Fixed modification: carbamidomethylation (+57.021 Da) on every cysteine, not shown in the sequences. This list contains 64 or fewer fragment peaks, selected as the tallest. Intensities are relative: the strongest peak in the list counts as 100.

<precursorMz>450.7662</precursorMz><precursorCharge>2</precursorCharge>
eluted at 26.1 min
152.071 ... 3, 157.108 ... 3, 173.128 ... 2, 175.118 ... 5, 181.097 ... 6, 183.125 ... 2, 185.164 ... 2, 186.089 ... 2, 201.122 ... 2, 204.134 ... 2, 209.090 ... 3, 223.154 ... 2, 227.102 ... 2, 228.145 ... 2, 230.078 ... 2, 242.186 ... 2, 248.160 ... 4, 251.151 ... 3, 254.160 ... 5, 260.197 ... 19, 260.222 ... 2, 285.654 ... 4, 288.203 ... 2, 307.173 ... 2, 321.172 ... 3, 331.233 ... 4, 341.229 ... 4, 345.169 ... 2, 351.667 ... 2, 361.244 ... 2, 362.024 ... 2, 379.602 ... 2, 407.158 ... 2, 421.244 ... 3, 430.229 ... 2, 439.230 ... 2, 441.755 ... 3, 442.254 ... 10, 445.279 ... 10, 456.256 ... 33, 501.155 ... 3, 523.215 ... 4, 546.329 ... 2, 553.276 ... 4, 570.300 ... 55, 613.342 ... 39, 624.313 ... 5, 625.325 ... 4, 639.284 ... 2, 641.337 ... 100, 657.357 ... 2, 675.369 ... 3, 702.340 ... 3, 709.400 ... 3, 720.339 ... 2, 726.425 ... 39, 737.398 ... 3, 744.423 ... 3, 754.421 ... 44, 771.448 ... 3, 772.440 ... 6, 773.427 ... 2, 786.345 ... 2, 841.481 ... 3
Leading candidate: RAIDNALK, near certain, 99%
Modifications: none
Calculated monoisotopic mass: 899.5189 Da
Mass error: -1.1 ppm
Share of listed intensity explained: 77%
Bond coverage: 7 of 7
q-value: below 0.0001
Source protein: Small ribosomal subunit protein uS3 (rpsC, O66437)
Residues: 137-144
Organism: Aquifex aeolicus
Assigned peaks:
  260.20 y2
  331.23 y3
  445.28 y4
  744.42 y7
  228.15 b2
  341.23 b3
  456.26 b4
  570.30 b5
  285.65 b5++
  641.34 b6
  321.17 b6++
  754.42 b7
  242.19 y2-H2O
  439.23 b4-NH3
  553.28 b5-NH3
  624.31 b6-NH3
  737.40 b7-NH3
  613.34 a6
  726.43 a7
  442.25 precursor-NH3++
  186.09 int(NA)
  230.08 int(DN)

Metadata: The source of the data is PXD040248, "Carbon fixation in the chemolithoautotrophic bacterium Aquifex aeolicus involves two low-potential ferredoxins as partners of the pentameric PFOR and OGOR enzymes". The sample was sourced from Aquifex aeolicus. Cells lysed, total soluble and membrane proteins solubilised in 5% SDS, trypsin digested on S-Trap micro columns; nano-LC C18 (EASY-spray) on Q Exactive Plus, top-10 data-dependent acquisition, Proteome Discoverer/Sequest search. Sample details: strain: VF5; material: cells; medium: SME mineral medium with thiosulfate under H2/CO2; time: late exponential phase; extract: total protein extract (5% SDS), S-Trap digestion. Digest: trypsin. Precursor fragmentation: HCD.